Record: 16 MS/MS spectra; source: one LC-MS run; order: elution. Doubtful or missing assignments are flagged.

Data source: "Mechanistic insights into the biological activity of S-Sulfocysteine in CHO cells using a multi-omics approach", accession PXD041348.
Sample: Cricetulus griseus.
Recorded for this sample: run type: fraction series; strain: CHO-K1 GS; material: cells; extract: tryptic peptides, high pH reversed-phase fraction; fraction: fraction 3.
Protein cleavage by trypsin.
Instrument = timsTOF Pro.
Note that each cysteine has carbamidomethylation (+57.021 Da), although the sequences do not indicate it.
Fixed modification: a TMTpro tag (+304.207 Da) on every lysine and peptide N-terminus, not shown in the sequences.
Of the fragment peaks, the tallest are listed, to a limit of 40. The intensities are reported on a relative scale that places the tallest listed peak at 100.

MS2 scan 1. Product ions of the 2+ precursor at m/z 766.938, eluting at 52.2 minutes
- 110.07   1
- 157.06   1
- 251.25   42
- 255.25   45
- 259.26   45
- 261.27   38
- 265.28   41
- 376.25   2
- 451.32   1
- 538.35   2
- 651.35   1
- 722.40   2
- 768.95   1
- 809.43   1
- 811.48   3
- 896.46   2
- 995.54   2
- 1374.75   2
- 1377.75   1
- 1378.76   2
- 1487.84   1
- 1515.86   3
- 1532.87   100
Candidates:
#1 ATSSASSVSK [fairly high]
Modifications: only the fixed ones; Elemental formula: C52[13C]14H115N13[15N]4O23; Calculated monoisotopic mass: 1531.8703 Da; Matched intensity: 34%; Cleavages seen: 6 of 9
Assignments:
- 451.32: y(1)
- 538.35: y(2)
- 811.48: y(5)
- 376.25: b(1)
- 722.40: b(5)
- 809.43: b(6)
- 896.46: b(7)
- 995.54: b(8)
- 1532.87: precursor

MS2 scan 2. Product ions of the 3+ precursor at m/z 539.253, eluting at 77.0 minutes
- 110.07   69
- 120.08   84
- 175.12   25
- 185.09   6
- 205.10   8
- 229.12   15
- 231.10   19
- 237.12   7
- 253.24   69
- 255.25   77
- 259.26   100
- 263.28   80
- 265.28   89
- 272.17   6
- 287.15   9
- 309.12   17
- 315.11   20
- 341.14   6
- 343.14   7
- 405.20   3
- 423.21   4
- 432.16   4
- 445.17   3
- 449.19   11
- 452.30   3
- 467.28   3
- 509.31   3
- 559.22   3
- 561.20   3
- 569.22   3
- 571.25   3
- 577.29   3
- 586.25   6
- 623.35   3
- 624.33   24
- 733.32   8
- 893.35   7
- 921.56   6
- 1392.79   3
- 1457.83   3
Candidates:
#1 FGDVCFHCNR [fairly high]
Modifications: only the fixed ones; Elemental formula: C63[13C]7H103N19[15N]2O19S2; Calculated monoisotopic mass: 1614.7356 Da; Matched intensity: 29%; Cleavages seen: 6 of 9
Assignments:
- 175.12: y(1)
- 449.19: y(3)
- 586.25: y(4)
- 733.32: y(5)
- 509.31: b(2)
- 624.33: b(3)
- 432.16: y(3)-NH3
- 569.22: y(4)-NH3
- 110.07: imm H
- 120.08: imm F

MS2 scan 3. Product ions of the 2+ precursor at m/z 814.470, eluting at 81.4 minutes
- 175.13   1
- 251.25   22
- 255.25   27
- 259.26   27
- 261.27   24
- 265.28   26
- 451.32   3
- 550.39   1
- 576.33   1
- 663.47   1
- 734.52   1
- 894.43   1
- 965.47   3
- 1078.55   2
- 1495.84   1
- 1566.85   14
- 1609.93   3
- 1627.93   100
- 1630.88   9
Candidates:
#1 AEASCAALVK [fairly high]
Modifications: only the fixed ones; Elemental formula: C58[13C]14H124N14[15N]4O21S; Calculated monoisotopic mass: 1626.9260 Da; Matched intensity: 42%; Cleavages seen: 5 of 9
Assignments:
- 451.32: y(1)
- 550.39: y(2)
- 663.47: y(3)
- 576.33: b(3)
- 894.43: b(6)
- 965.47: b(7)
- 1078.55: b(8)
- 1627.93: precursor

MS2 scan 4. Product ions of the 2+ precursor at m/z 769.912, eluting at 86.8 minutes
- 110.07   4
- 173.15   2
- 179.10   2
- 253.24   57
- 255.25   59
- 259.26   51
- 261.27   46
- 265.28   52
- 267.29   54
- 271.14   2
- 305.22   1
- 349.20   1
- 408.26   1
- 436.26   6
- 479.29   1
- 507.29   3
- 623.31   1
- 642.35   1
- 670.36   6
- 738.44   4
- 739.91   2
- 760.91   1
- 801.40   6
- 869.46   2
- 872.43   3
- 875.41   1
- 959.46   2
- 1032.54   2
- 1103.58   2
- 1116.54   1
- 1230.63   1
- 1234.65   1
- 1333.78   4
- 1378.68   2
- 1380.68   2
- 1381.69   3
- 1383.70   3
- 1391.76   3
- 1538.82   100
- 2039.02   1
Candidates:
#1 MAYMASKE [fairly high]
Modifications: only the fixed ones; Elemental formula: C55[13C]14H113N11[15N]4O19S2; Calculated monoisotopic mass: 1537.8130 Da; Matched intensity: 29%; Cleavages seen: 7 of 7
Assignments:
- 738.44: y(4)
- 869.46: y(5)
- 1032.54: y(6)
- 1103.58: y(7)
- 436.26: b(1)
- 507.29: b(2)
- 670.36: b(3)
- 801.40: b(4)
- 872.43: b(5)
- 959.46: b(6)
- 1391.76: b(7)
- 408.26: a(1)
- 479.29: a(2)
- 642.35: a(3)
- 760.91: precursor-H2O++
- 1538.82: precursor
- 305.22: whole tag

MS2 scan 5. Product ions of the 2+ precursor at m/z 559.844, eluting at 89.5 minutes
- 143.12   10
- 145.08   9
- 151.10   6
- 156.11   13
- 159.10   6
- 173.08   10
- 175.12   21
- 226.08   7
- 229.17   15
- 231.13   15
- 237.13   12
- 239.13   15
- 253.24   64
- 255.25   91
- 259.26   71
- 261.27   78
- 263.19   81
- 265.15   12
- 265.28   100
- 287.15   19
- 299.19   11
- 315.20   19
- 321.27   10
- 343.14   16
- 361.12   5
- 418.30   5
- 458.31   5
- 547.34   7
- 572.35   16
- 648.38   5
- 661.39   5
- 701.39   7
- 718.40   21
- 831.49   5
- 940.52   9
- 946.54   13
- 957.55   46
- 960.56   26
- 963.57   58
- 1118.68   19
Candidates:
#1 LENGLLR [fairly high]
Modifications: only the fixed ones; Elemental formula: C43[13C]7H88N12[15N]2O14; Calculated monoisotopic mass: 1117.6780 Da; Matched intensity: 12%; Cleavages seen: 6 of 6
Assignments:
- 175.12: y(1)
- 458.31: y(4)
- 572.35: y(5)
- 701.39: y(6)
- 418.30: b(1)
- 547.34: b(2)
- 661.39: b(3)
- 718.40: b(4)
- 831.49: b(5)
- 1118.68: precursor

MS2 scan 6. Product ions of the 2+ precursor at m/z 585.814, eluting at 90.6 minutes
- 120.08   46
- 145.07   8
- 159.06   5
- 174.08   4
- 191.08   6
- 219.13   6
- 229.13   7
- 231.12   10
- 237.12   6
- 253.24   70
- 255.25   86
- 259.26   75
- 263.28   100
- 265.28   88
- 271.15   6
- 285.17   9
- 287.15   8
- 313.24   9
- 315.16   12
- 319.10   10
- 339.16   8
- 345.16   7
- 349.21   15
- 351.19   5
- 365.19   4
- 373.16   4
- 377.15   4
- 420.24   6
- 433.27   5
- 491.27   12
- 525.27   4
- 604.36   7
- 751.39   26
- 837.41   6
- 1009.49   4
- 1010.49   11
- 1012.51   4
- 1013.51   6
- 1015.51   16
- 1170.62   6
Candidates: unassigned

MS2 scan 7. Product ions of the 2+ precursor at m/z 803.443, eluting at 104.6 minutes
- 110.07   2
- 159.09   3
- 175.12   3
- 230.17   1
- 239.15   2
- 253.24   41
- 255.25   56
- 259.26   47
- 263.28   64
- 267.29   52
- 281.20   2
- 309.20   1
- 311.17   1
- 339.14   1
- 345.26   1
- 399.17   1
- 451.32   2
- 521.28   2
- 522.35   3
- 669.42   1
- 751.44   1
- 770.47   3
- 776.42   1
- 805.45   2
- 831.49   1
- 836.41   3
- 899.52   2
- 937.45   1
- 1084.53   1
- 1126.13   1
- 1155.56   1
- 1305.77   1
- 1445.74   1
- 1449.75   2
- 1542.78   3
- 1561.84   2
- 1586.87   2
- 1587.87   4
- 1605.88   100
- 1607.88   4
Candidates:
#1 SEWETFAK [fairly high]
Modifications: only the fixed ones; Elemental formula: C62[13C]14H114N12[15N]4O21; Calculated monoisotopic mass: 1604.8696 Da; Matched intensity: 29%; Cleavages seen: 6 of 7
Assignments:
- 451.32: y(1)
- 522.35: y(2)
- 669.42: y(3)
- 770.47: y(4)
- 899.52: y(5)
- 521.28: b(2)
- 836.41: b(4)
- 937.45: b(5)
- 1084.53: b(6)
- 1155.56: b(7)
- 1605.88: precursor
- 159.09: imm W

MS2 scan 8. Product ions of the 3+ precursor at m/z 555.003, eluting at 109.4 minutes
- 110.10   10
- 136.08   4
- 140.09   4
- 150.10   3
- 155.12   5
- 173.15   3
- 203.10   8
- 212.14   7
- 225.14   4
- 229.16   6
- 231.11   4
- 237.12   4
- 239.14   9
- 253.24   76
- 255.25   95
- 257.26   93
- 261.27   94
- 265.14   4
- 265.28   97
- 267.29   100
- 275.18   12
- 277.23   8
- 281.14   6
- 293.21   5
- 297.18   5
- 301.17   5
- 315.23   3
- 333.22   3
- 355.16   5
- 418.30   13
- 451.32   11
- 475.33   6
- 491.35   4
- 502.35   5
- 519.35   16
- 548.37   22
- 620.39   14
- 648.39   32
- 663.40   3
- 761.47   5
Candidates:
#1 LTELGT(-18.01)VDPK [very low]
Assignments:
- 451.32: y(1)
- 548.37: y(2)
- 663.40: y(3)
- 418.30: b(1)
- 519.35: b(2)
- 648.39: b(3)
- 761.47: b(4)
- 491.35: a(2)
- 620.39: a(3)

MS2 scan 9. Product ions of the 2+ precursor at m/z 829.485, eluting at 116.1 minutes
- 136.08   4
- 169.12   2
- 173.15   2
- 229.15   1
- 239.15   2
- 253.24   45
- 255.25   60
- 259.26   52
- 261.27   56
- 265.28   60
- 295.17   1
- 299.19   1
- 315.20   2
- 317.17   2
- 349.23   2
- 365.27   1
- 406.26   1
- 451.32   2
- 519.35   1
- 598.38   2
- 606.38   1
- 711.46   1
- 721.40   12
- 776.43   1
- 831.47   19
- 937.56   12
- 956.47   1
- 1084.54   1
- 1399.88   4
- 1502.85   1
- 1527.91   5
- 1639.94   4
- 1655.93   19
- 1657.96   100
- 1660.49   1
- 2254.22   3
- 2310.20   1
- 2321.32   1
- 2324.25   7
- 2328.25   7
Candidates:
#1 TLSDPELFK [medium]
Assignments:
- 451.32: y(1)
- 598.38: y(2)
- 937.56: y(5)
- 406.26: b(1)
- 519.35: b(2)
- 606.38: b(3)
- 721.40: b(4)
- 1657.96: precursor

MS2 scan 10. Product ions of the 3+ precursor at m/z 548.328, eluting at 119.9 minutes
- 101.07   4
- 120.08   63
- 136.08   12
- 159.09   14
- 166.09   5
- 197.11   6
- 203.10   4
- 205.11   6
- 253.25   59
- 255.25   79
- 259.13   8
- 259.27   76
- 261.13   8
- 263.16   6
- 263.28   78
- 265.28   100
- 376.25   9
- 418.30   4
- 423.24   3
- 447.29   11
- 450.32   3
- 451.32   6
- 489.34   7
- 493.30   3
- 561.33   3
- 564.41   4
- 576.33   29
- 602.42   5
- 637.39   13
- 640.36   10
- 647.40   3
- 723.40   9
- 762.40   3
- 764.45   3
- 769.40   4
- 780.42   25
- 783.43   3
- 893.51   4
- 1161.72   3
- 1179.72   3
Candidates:
#1 AAEFGLLGEK [high]
Modifications: only the fixed ones; Elemental formula: C63[13C]14H125N13[15N]4O21; Calculated monoisotopic mass: 1641.9587 Da; Matched intensity: 25%; Cleavages seen: 8 of 9
Assignments:
- 451.32: y(1)
- 637.39: y(3)
- 423.24: y(9)+++
- 376.25: b(1)
- 447.29: b(2)
- 576.33: b(3)
- 723.40: b(4)
- 780.42: b(5)
- 893.51: b(6)
- 762.40: b(5)-H2O
- 120.08: imm F

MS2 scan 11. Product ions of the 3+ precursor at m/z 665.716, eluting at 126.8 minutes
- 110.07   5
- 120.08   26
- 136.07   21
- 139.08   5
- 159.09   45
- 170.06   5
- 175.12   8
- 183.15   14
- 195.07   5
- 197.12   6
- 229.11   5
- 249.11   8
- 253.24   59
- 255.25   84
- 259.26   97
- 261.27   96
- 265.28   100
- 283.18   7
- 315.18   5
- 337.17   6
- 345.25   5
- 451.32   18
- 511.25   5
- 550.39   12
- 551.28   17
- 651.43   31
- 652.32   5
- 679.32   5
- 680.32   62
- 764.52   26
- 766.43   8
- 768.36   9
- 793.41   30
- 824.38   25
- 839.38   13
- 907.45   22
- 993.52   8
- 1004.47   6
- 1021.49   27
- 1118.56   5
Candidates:
#1 MDEINNPIITVK [high]
Modifications: only the fixed ones; Elemental formula: C76[13C]14H153N17[15N]4O26S; Calculated monoisotopic mass: 1994.1367 Da; Matched intensity: 27%; Cleavages seen: 9 of 11
Assignments:
- 451.32: y(1)
- 550.39: y(2)
- 651.43: y(3)
- 764.52: y(4)
- 551.28: b(2)
- 680.32: b(3)
- 793.41: b(4)
- 907.45: b(5)
- 1021.49: b(6)
- 1004.47: b(6)-NH3
- 652.32: a(3)

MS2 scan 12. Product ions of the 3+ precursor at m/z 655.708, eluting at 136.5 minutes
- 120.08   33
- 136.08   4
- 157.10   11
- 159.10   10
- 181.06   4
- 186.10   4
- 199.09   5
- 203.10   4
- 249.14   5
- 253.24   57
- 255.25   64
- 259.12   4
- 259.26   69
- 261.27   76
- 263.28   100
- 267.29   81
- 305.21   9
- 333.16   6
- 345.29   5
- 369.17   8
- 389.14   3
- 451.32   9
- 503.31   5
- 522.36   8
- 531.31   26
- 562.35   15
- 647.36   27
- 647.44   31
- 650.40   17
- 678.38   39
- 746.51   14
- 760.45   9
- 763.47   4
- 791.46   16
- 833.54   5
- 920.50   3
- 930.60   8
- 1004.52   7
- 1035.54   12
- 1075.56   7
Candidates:
#1 PEFLEDPSVLT(-18.01)K [fairly high]
Modifications: dehydration on T11; Elemental formula: C79[13C]14H147N15[15N]4O26; Calculated monoisotopic mass: 1964.1116 Da; Matched intensity: 26%; Cleavages seen: 9 of 11
Assignments:
- 451.32: y(1)
- 647.44: y(3)
- 746.51: y(4)
- 833.54: y(5)
- 930.60: y(6)
- 531.31: b(2)
- 678.38: b(3)
- 791.46: b(4)
- 920.50: b(5)
- 1035.54: b(6)
- 503.31: a(2)
- 763.47: a(4)
- 120.08: imm F
- 305.21: whole tag

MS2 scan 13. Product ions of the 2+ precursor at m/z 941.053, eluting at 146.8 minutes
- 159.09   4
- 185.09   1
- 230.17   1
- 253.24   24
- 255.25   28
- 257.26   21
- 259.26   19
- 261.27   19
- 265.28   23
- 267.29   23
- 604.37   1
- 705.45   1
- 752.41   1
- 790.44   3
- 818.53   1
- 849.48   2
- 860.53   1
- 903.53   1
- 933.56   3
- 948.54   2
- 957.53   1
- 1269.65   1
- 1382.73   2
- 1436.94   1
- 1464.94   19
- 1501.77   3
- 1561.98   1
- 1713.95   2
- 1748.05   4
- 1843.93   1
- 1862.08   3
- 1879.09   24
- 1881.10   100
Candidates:
#1 SSILLDVKPWD [fairly high]
Modifications: only the fixed ones; Elemental formula: C75[13C]14H143N15[15N]4O24; Calculated monoisotopic mass: 1880.0904 Da; Matched intensity: 35%; Cleavages seen: 6 of 10
Assignments:
- 849.48: y(4)
- 948.54: y(5)
- 705.45: b(4)
- 818.53: b(5)
- 933.56: b(6)
- 1561.98: b(9)
- 1748.05: b(10)
- 1881.10: precursor
- 159.09: imm W

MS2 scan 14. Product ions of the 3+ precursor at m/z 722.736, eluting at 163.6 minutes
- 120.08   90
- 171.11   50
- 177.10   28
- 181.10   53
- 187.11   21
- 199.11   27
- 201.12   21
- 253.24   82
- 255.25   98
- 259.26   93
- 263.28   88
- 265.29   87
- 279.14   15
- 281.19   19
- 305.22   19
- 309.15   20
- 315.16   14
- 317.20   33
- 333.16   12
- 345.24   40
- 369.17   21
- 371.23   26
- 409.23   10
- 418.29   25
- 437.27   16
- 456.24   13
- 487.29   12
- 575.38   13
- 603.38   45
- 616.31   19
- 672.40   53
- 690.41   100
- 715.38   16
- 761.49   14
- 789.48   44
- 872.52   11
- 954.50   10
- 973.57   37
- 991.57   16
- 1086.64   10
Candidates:
#1 LGQSVTTIPTVGFNVETV [fairly high]
Modifications: only the fixed ones; Elemental formula: C91[13C]7H161N21[15N]2O31; Calculated monoisotopic mass: 2165.1904 Da; Matched intensity: 35%; Cleavages seen: 5 of 17
Assignments:
- 418.29: b(1)
- 603.38: b(3)
- 690.41: b(4)
- 789.48: b(5)
- 991.57: b(7)
- 201.12: y(2)-H2O
- 672.40: b(4)-H2O
- 872.52: b(6)-H2O
- 973.57: b(7)-H2O
- 1086.64: b(8)-H2O
- 575.38: a(3)
- 315.16: QSV internal
- 616.31: PTVGFN internal
- 120.08: imm F

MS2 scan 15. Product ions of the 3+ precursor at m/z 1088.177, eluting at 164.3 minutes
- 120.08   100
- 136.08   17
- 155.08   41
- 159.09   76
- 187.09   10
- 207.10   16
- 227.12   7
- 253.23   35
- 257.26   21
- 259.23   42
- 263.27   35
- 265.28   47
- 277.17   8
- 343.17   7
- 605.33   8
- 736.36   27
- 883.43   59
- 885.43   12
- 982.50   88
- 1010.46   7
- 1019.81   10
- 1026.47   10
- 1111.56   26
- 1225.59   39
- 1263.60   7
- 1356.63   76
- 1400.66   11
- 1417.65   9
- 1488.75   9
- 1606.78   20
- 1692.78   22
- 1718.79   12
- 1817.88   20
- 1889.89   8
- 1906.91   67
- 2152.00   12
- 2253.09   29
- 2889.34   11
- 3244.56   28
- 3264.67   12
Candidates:
#1 GGADMFVENMPGFPDNIRPSSSGGYWVA [fairly high]
Modifications: only the fixed ones; Elemental formula: C139[13C]7H213N35[15N]2O44S2; Calculated monoisotopic mass: 3261.5184 Da; Matched intensity: 62%; Cleavages seen: 8 of 27
Assignments:
- 1010.46: y(10)
- 1906.91: y(18)
- 2152.00: y(20)
- 605.33: b(4)
- 736.36: b(5)
- 883.43: b(6)
- 982.50: b(7)
- 1111.56: b(8)
- 1225.59: b(9)
- 1356.63: b(10)
- 2253.09: b(18)
- 1889.89: y(18)-NH3
- 155.08: PG internal
- 343.17: VEN internal
- 120.08: imm F
- 136.08: imm Y
- 159.09: imm W

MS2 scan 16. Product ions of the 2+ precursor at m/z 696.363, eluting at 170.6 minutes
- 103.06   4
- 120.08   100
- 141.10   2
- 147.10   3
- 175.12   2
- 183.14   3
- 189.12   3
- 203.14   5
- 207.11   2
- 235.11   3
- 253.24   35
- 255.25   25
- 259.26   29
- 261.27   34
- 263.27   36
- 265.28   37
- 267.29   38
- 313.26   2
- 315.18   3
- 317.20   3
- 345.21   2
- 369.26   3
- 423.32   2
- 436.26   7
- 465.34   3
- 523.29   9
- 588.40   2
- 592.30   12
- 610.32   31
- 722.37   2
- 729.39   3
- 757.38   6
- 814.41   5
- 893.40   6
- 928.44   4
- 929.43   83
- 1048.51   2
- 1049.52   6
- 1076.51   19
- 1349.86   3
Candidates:
#1 MSSFGDFIAL [high]
Modifications: only the fixed ones; Elemental formula: C58[13C]7H99N11[15N]2O18S; Calculated monoisotopic mass: 1390.7127 Da; Matched intensity: 49%; Cleavages seen: 8 of 9
Assignments:
- 203.14: y(2)
- 436.26: b(1)
- 523.29: b(2)
- 610.32: b(3)
- 757.38: b(4)
- 814.41: b(5)
- 929.43: b(6)
- 1076.51: b(7)
- 592.30: b(3)-H2O
- 729.39: a(4)
- 1048.51: a(7)
- 120.08: imm F